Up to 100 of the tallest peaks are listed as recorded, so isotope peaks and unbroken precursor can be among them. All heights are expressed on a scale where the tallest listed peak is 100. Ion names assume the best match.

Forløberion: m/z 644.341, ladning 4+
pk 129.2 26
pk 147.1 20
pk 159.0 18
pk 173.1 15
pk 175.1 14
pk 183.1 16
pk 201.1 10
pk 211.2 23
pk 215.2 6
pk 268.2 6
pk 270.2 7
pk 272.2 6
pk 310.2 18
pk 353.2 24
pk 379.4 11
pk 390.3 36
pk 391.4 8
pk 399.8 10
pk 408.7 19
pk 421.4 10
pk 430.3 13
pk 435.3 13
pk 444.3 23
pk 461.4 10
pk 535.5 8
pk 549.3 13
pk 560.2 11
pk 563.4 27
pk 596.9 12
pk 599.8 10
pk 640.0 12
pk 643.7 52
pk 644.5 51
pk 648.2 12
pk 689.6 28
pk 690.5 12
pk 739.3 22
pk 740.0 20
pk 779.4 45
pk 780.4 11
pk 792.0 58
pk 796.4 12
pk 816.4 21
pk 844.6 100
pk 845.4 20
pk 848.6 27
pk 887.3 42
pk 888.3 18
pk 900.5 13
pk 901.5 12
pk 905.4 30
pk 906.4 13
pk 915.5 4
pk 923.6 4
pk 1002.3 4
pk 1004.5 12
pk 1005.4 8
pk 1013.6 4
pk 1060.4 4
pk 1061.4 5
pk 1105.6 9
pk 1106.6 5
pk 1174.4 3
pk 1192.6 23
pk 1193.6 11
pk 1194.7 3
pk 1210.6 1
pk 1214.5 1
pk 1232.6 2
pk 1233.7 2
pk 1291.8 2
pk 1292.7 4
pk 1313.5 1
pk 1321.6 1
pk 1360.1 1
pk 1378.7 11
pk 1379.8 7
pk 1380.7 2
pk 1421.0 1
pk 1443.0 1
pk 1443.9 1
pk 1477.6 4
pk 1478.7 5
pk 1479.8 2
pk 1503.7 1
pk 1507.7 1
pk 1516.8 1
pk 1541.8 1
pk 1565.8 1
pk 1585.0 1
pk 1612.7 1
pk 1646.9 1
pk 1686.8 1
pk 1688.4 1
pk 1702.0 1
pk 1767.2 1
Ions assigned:
* 129.2 = y1-H2O
* 147.1 = y1
* 175.1 = b2
* 408.7 = b7(2+)
* 444.3 = y4-NH3 or b8(2+)
* 461.4 = y4
* 549.3 = b10(2+)
* 560.2 = b5
* 563.4 = y16(3+)
* 596.9 = y11(2+)
* 640.0 = precursor-H2O(4+)
* 739.3 = y14(2+)
* 796.4 = y15(2+)
* 816.4 = b7
* 844.6 = y16(2+)
* 887.3 = b8
* 888.3 = b8 M+1
* 905.4 = y8
* 906.4 = y8 M+1
* 1004.5 = y9
* 1005.4 = y9 M+1
* 1105.6 = y10
* 1106.6 = y10 M+1
* 1192.6 = y11
* 1193.6 = y11 M+1
* 1291.8 = y12
* 1378.7 = y13
* 1379.8 = y13 M+1
Best candidate: SSDNRQQAPLVSVSTVSEEVSKVK
Reliability: confident
Alternatives: none in contention
Modified residues: none
Molecular formula: C107H184N32O41
Theoretical neutral mass: 2573.3297 Da
Intensity explained: 43%
Cleavages seen: 14 of 23
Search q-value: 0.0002
Protein: Brefeldin A-inhibited guanine nucleotide-exchange protein 1 (Arfgef1, G3X9K3)
Position in protein: 1577-1600
Protein's organism: Mus musculus
Measured neutral mass: 2573.335 Da
Residues whose order the peaks leave open: D3-R5, S17-V20, S21-V23

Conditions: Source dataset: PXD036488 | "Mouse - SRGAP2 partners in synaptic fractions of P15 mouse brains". Derived from Mus musculus. Conditions of this sample: strain: Swiss; material: brain synaptic membrane fraction; time: postnatal day 15; extract: co-immunoprecipitation, on-bead tryptic digest. Protease: trypsin. Run on Orbitrap Fusion, fragmented with HCD. Low-resolution MS/MS; allow 0.5 m/z on fragment masses.